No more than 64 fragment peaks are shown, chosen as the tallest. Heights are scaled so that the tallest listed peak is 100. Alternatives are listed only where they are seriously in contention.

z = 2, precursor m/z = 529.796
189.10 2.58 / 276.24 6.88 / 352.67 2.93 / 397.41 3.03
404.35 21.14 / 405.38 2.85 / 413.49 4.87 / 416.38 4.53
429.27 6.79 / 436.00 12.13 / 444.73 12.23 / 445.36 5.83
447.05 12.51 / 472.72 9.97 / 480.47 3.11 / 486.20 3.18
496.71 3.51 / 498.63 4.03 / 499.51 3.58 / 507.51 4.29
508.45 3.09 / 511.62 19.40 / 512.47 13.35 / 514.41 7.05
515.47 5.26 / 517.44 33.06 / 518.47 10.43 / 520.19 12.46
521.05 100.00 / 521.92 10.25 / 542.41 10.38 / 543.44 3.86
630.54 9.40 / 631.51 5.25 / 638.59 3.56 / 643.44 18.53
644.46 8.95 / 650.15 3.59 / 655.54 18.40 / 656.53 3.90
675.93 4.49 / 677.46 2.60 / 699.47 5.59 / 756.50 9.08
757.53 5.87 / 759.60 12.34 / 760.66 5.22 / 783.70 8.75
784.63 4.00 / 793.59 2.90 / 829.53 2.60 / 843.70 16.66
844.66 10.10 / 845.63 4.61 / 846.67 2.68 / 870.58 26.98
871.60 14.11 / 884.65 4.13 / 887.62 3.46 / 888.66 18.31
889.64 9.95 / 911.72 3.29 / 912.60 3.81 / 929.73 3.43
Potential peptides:
1. AVEELIQTR: 99%
Modifications: none | Formula: C45H79N13O16 | Explained intensity: 55% | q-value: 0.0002 | Stretches of unproven order: A1-V2
Labelled peaks: 276.24 -> y_2, 404.35 -> y_3, 405.38 -> y_3 isotope, 429.27 -> b_4, 436.00 -> y_7-H2O 2+, 514.41 -> a_5, 517.44 -> y_4, 518.47 -> y_4 isotope, 521.05 -> precursor-H2O 2+, 542.41 -> b_5, 543.44 -> b_5 isotope, 630.54 -> y_5, 655.54 -> b_6, 656.53 -> b_6 isotope, 759.60 -> y_6, 760.66 -> y_6 isotope, 783.70 -> b_7, 784.63 -> b_7 isotope, 870.58 -> y_7-H2O, 884.65 -> b_8, 888.66 -> y_7, 889.64 -> y_7 isotope

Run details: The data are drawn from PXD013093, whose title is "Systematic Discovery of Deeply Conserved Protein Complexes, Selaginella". The sample derives from Selaginella moellendorffii. Sample conditions: run type: fraction series; material: green tissue; extract: native protein extract, size exclusion chromatography; fraction: SEC fraction 06. Digestion enzyme: trypsin. Which instrument? Orbitrap Fusion Lumos. MS2 resolution: low (0.5 m/z tolerance).